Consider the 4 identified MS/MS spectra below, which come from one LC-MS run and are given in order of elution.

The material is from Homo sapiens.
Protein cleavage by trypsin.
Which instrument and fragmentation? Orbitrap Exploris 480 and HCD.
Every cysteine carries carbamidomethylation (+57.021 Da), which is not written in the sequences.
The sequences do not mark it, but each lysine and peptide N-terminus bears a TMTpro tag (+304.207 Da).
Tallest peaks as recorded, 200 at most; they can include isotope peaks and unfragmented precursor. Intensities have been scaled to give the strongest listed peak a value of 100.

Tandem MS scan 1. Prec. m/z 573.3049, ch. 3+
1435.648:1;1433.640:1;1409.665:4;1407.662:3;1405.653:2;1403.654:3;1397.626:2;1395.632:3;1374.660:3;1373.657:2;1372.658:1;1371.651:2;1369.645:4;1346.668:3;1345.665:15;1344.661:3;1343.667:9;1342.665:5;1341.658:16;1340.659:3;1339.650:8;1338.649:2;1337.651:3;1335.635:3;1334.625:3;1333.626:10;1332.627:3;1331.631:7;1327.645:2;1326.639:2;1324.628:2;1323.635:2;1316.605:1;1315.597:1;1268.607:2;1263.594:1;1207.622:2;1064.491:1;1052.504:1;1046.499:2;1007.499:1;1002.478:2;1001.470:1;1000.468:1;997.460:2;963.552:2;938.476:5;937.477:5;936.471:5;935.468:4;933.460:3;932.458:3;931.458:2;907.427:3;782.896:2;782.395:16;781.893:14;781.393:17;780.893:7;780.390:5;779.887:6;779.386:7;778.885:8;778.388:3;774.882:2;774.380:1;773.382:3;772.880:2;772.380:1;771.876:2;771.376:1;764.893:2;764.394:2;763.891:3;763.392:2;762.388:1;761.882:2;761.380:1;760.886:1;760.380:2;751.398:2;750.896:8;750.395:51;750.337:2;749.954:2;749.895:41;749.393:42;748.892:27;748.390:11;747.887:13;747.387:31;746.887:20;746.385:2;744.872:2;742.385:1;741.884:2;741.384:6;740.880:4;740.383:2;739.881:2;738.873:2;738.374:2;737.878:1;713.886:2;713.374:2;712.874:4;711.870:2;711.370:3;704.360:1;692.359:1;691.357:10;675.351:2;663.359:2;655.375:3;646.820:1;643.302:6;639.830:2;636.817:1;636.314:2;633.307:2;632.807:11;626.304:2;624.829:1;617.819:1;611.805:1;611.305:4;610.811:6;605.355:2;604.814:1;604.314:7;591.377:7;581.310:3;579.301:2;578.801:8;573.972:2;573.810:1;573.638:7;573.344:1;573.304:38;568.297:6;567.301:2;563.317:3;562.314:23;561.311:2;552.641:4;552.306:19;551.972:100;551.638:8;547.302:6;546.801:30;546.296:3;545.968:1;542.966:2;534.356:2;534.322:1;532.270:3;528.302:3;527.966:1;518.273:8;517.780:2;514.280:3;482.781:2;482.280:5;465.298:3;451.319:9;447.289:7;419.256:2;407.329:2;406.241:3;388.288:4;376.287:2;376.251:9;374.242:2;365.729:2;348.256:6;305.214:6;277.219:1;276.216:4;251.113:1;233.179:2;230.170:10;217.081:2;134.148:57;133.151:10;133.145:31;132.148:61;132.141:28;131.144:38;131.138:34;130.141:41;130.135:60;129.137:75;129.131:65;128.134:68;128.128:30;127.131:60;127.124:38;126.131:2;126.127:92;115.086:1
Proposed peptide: AADESERGM[Oxidation]K
Reliability: 0.90
Other candidates: none
Formula: C58[13C]14H122N16[15N]4O25S
Calculated mass: 1716.8962 Da
Backbone bonds with an ion: 8 of 9
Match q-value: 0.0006
Neutral mass: 1716.893 Da
Labelled peaks:
451.319  y1
655.375  y3
406.241  y4^2
514.280  y6^2
578.801  y7^2
636.314  y8^2
376.251  b1
447.289  b2
562.314  b3
691.357  b4
778.388  b5
907.427  b6
532.270  b7^2
534.356  y2-CH4SO
591.377  y3-CH4SO
374.242  y4-CH4SO^2
963.552  y6-CH4SO
482.280  y6-CH4SO^2
546.801  y7-CH4SO^2
1207.622  y8-CH4SO
604.314  y8-CH4SO^2
760.380  b5-H2O
1046.499  b7-NH3
348.256  a1
534.322  a3
663.359  a4
750.395  a5
551.972  precursor-CH4SO^3
567.301  precursor-H2O^3
573.304  precursor^3
305.214  whole tag
126.127  reporter
126.131  reporter
127.124  reporter
127.131  reporter
128.128  reporter
128.134  reporter
129.131  reporter
129.137  reporter
130.135  reporter
130.141  reporter
131.138  reporter
131.144  reporter
132.141  reporter
132.148  reporter
133.145  reporter
133.151  reporter
134.148  reporter
482.781  y6-CH4SO^2 iso1
547.302  y7-CH4SO^2 iso1
552.306  precursor-CH4SO^3 iso1
552.641  precursor-CH4SO^3 iso2
563.317  b3 iso1
573.638  precursor^3 iso1
573.972  precursor^3 iso2
579.301  y7^2 iso1
604.814  y8-CH4SO^2 iso1
636.817  y8^2 iso1
692.359  b4 iso1
751.398  a5 iso1
761.380  b5-H2O iso1

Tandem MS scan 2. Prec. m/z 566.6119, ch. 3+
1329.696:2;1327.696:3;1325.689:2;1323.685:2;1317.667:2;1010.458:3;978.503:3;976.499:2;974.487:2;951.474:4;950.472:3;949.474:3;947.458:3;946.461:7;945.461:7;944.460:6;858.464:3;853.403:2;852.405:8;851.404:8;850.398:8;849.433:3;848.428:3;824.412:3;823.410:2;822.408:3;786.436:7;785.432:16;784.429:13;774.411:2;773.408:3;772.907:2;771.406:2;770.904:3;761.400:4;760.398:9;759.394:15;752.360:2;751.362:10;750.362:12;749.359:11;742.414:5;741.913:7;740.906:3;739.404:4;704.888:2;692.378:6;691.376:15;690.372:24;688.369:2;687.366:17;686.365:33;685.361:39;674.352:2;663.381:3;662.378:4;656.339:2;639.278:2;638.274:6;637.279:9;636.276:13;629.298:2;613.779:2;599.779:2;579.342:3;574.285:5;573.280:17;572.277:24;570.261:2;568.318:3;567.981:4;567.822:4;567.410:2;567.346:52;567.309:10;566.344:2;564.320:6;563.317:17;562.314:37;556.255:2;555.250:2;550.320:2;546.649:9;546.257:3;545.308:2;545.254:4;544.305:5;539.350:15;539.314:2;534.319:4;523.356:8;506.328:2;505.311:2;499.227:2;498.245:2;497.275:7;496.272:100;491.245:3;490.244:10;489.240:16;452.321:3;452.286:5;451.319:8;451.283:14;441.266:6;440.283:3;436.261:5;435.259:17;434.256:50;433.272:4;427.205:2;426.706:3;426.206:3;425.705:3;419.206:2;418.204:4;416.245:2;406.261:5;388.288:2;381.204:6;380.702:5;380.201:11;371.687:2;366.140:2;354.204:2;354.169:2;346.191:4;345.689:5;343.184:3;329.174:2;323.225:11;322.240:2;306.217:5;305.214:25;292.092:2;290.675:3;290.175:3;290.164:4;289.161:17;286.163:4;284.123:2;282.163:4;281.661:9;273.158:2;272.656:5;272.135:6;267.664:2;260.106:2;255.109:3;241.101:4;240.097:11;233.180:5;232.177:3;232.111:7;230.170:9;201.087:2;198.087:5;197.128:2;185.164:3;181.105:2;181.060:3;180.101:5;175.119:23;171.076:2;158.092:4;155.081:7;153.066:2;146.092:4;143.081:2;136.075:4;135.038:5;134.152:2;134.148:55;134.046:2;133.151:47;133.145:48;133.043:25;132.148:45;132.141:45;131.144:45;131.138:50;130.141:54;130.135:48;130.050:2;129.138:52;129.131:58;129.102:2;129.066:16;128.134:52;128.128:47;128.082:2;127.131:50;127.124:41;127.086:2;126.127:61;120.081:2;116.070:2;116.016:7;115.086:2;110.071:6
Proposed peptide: EQQCVIM[Oxidation]AENR
Reliability: 0.99
Other candidates: none
Formula: C62[13C]7H117N19[15N]2O24S2
Calculated mass: 1696.8197 Da
Backbone bonds with an ion: 10 of 10
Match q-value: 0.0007
Neutral mass: 1696.814 Da
Labelled peaks:
175.119  y1
289.161  y2
418.204  y3
489.240  y4
636.276  y5
749.359  y6
848.428  y7
434.256  b1
562.314  b2
690.372  b3
850.398  b4
949.474  b5
158.092  y1-NH3
272.135  y2-NH3
572.277  y5-CH4SO
685.361  y6-CH4SO
784.429  y7-CH4SO
944.460  y8-CH4SO
544.305  b2-H2O
406.261  a1
534.319  a2
662.378  a3
822.408  a4
133.043  immonium C(cam)
305.214  whole tag
126.127  reporter
127.124  reporter
127.131  reporter
128.128  reporter
128.134  reporter
129.131  reporter
129.138  reporter
130.135  reporter
130.141  reporter
131.138  reporter
131.144  reporter
132.141  reporter
132.148  reporter
133.145  reporter
133.151  reporter
134.148  reporter
134.152  reporter
134.046  immonium C(cam) iso1
290.164  y2 iso1
306.217  whole tag iso1
419.206  y3 iso1
435.259  b1 iso1
436.261  b1 iso2
490.244  y4 iso1
491.245  y4 iso2
545.308  b2-H2O iso1
563.317  b2 iso1
564.320  b2 iso2
573.280  y5-CH4SO iso1
574.285  y5-CH4SO iso2
637.279  y5 iso1
663.381  a3 iso1
686.365  y6-CH4SO iso1
687.366  y6-CH4SO iso2
688.369  y6-CH4SO iso3
691.376  b3 iso1
692.378  b3 iso2
823.410  a4 iso1
851.404  b4 iso1
852.405  b4 iso2
853.403  b4 iso3

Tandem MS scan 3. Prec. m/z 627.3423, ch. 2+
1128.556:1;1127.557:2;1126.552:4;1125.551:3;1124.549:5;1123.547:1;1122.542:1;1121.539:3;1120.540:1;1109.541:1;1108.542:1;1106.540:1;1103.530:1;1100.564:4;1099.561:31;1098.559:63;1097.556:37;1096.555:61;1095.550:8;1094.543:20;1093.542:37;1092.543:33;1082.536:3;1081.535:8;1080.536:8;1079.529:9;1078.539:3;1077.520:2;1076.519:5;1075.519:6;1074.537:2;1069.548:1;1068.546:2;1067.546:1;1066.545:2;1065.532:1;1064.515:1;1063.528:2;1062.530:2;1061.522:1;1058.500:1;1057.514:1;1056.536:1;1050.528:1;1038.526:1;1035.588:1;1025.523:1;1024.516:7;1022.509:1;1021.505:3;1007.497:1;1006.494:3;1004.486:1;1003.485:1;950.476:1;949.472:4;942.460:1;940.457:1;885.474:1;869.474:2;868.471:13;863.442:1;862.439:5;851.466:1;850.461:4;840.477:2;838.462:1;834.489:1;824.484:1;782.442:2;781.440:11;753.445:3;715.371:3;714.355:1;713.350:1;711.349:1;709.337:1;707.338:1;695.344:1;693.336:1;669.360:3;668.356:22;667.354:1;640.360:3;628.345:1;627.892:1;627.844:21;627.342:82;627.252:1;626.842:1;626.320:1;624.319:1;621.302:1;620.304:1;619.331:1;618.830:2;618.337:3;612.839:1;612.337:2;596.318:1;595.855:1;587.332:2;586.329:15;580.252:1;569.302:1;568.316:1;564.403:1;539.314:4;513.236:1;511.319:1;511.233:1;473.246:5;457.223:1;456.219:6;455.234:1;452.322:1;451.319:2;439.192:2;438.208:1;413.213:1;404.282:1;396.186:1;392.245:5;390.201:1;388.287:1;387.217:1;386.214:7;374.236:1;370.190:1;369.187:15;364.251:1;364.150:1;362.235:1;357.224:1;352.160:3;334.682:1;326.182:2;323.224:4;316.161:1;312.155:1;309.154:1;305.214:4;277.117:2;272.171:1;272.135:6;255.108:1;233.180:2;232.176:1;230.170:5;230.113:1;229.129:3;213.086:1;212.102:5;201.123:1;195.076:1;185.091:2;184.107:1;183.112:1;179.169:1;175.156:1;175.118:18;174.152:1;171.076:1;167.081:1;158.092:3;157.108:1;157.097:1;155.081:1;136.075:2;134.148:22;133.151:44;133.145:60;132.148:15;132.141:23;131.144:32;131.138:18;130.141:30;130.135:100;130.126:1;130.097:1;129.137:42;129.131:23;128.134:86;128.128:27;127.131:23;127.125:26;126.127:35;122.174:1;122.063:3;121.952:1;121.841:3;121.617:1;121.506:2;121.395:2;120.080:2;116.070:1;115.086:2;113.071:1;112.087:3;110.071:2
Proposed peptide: SFEISPNR
Reliability: 0.99
Other candidates: none
Formula: C49[13C]7H89N13[15N]2O17
Calculated mass: 1252.6736 Da
Backbone bonds with an ion: 6 of 7
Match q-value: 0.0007
Neutral mass: 1252.670 Da
Labelled peaks:
175.118  y1
386.214  y3
473.246  y4
586.329  y5
715.371  y6
862.439  y7
392.245  b1
539.314  b2
668.356  b3
781.440  b4
868.471  b5
157.108  y1-H2O
158.092  y1-NH3
272.135  y2-NH3
369.187  y3-NH3
455.234  y4-H2O
456.219  y4-NH3
568.316  y5-H2O
569.302  y5-NH3
850.461  b5-H2O
1062.530  b7-NH3
364.251  a1
511.319  a2
640.360  a3
753.445  a4
840.477  a5
618.337  precursor-H2O^2
618.830  precursor-NH3^2
627.342  precursor^2
390.201  int FEI
112.087  immonium R-NH3
120.080  immonium F
305.214  whole tag
126.127  reporter
127.125  reporter
127.131  reporter
128.128  reporter
128.134  reporter
129.131  reporter
129.137  reporter
130.135  reporter
130.141  reporter
131.138  reporter
131.144  reporter
132.141  reporter
132.148  reporter
133.145  reporter
133.151  reporter
134.148  reporter
370.190  y3-NH3 iso1
387.217  y3 iso1
457.223  y4-NH3 iso1
587.332  y5 iso1
619.331  precursor-NH3^2 iso1
627.844  precursor^2 iso1
628.345  precursor^2 iso2
669.360  b3 iso1
782.442  b4 iso1
851.466  b5-H2O iso1
863.442  y7 iso1
869.474  b5 iso1
1063.528  b7-NH3 iso1

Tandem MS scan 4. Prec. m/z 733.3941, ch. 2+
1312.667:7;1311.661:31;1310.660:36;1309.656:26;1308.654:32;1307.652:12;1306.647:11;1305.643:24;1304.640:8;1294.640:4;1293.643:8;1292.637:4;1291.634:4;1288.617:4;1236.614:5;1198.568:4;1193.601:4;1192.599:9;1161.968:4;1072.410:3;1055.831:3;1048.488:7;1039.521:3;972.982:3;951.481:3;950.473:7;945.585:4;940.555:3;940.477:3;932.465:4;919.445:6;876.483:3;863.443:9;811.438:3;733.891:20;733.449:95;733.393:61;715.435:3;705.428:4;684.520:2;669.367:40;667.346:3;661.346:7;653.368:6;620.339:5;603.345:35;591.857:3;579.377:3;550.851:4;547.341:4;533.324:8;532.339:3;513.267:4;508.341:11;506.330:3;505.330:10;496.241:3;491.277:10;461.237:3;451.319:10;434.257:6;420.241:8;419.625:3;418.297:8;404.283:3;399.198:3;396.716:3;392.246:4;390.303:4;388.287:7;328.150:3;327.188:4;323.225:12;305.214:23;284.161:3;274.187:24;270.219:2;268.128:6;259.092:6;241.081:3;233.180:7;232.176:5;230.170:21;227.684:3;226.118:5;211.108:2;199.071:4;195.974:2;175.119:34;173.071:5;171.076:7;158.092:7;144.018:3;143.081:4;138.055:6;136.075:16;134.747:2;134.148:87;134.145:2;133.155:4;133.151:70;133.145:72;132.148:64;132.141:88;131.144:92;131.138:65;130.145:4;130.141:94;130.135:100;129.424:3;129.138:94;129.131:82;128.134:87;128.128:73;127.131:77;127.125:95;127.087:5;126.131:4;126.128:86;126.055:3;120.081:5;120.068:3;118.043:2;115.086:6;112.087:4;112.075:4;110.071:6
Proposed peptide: IENSDSLEVR
Reliability: 0.98
Other candidates: none
Formula: C55[13C]7H105N15[15N]2O23
Calculated mass: 1464.7745 Da
Backbone bonds with an ion: 6 of 9
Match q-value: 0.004
Neutral mass: 1464.774 Da
Labelled peaks:
175.119  y1
274.187  y2
603.345  y5
919.445  y8
1048.488  y9
418.297  b1
547.341  b2
863.443  b5
950.473  b6
1192.599  b8
158.092  y1-NH3
932.465  b6-H2O
390.303  a1
733.393  precursor^2
112.087  immonium R-NH3
305.214  whole tag
126.128  reporter
126.131  reporter
127.125  reporter
127.131  reporter
128.128  reporter
128.134  reporter
129.131  reporter
129.138  reporter
130.135  reporter
130.141  reporter
130.145  reporter
131.138  reporter
131.144  reporter
132.141  reporter
132.148  reporter
133.145  reporter
133.151  reporter
133.155  reporter
134.145  reporter
134.148  reporter
733.891  precursor^2 iso1
951.481  b6 iso1
1193.601  b8 iso1